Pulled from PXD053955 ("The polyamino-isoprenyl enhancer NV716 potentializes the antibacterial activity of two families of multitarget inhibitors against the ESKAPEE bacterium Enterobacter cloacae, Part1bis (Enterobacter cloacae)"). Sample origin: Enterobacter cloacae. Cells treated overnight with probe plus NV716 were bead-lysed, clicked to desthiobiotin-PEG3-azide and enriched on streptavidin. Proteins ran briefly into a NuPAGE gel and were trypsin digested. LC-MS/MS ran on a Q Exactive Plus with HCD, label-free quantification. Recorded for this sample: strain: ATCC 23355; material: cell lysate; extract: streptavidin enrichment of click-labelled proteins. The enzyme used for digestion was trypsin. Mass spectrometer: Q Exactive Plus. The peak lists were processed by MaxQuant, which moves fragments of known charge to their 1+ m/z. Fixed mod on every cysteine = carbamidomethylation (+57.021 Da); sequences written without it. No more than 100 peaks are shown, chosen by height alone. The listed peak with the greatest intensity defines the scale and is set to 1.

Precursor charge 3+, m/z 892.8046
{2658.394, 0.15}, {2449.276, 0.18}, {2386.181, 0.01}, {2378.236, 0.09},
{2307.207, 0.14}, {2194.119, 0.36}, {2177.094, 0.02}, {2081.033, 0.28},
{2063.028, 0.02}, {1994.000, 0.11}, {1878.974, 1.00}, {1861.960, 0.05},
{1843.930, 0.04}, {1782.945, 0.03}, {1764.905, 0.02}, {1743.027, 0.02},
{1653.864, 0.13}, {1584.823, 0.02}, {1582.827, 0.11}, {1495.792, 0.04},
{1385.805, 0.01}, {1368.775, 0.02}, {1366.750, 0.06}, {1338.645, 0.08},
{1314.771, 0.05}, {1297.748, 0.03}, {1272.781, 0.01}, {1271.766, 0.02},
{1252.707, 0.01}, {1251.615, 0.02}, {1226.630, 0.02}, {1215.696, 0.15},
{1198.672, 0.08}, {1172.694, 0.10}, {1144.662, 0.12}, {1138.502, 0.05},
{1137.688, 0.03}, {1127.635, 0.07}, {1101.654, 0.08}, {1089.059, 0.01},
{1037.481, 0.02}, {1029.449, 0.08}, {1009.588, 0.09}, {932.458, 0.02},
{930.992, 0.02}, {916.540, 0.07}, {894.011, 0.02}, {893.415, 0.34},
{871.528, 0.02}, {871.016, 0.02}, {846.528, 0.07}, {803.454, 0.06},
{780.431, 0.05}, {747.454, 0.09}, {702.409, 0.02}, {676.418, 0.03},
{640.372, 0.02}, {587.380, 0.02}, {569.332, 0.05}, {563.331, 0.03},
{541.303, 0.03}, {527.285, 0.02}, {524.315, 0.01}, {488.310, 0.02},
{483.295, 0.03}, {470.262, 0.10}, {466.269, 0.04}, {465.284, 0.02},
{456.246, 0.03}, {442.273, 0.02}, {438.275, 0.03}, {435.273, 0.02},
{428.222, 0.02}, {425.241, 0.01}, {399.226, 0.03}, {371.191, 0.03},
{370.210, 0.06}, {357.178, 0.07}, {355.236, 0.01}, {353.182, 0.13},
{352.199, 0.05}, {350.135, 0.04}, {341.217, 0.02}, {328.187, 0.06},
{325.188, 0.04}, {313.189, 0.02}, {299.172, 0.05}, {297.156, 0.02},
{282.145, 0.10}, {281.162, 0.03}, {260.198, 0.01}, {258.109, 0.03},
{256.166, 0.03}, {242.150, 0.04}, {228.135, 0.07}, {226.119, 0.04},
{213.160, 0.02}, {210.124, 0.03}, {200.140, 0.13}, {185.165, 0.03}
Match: QVAAILSDPQASENDKYVALQFLR - almost certain
Modifications: none
Theoretical neutral mass: 2675.3919 Da
Mass error: +0.0 ppm
Backbone bonds with an ion: 19 of 23
From protein: Fumarate hydratase class I (HWQ14_13265, A0A7H8UG57)
Residues: 69-92
Organism: Enterobacter cloacae
Precursor neutral mass: 2675.392 Da
Order taken from the database: Q1-V2, P9-Q10, F22-R24
Explained peaks: 435.273 (y_3+), 563.331 (y_4+), 676.418 (y_5+), 747.454 (y_6+), 846.528 (y_7+), 1009.588 (y_8+), 1137.688 (y_9+), 1252.707 (y_10+), 1366.750 (y_11+), 1495.792 (y_12+), 1582.827 (y_13+), 1653.864 (y_14+), 1878.974 (y_16+), 1994.000 (y_17+), 2081.033 (y_18+), 2194.119 (y_19+), 2307.207 (y_20+), 2378.236 (y_21+), 2449.276 (y_22+), 228.135 (b_2+), 299.172 (b_3+), 370.210 (b_4+), 483.295 (b_5+), 1764.905 (y_15-NH3+), 1861.960 (y_16-NH3+), 930.992 (y_16-H2O++), 2063.028 (y_18-H2O+), 2177.094 (y_19-NH3+), 1089.059 (y_19-NH3++), 210.124 (b_2-H2O+), 281.162 (b_3-H2O+), 282.145 (b_3-NH3+), 352.199 (b_4-H2O+), 353.182 (b_4-NH3+), 465.284 (b_5-H2O+), 466.269 (b_5-NH3+), 780.431 (b_8-H2O+), 200.140 (a_2+), 226.119 (int(PQ)), 242.150 (int(LQ)), 256.166 (int(AAI)), 297.156 (int(PQA)), 313.189 (int(ALQ)), 355.236 (int(VAAI))